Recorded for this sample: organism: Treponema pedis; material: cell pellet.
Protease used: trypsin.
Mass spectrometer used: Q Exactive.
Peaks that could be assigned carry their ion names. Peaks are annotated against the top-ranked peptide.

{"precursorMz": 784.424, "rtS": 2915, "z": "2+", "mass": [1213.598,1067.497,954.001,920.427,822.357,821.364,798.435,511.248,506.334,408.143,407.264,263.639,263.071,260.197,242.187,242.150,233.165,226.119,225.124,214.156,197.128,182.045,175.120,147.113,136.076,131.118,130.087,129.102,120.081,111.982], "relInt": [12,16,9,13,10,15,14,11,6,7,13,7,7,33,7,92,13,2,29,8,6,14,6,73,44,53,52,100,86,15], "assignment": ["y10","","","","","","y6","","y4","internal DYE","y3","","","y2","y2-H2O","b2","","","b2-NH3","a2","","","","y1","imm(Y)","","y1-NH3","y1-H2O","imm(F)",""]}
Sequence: IQLGDKDYEVFIK
Match probability: 0.99
Modified residues: none | Formula: C73H114N16O22 | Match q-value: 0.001 | Neutral mass: 1566.833 Da